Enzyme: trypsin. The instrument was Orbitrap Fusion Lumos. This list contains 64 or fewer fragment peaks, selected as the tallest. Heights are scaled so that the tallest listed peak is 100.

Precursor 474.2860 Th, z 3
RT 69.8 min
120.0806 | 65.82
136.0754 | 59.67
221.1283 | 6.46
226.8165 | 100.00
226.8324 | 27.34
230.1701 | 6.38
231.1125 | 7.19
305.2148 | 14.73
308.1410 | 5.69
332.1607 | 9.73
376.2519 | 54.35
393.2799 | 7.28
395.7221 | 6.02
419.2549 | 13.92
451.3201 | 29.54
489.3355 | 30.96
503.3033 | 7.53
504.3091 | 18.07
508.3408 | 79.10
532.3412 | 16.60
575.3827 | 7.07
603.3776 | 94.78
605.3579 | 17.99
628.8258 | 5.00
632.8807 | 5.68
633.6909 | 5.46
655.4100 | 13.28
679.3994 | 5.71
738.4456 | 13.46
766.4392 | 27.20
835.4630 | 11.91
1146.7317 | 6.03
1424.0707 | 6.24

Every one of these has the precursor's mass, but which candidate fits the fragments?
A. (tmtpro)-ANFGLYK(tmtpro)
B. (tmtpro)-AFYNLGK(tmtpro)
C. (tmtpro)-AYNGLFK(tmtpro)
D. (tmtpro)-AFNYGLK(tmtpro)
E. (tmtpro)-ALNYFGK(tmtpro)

(E)
For the b and y ions, the match counts are 2 for A, 3 for B, 2 for C, 2 for D and 7 for E.

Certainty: very high, 98%
Interpreted peaks: 120.0806 -> Imm-F; 136.0754 -> Imm-Y; 305.2148 -> intact tag; 376.2519 -> b1; 451.3201 -> y1; 489.3355 -> b2; 508.3408 -> y2; 575.3827 -> a3; 603.3776 -> b3; 655.4100 -> y3; 738.4456 -> a4; 766.4392 -> b4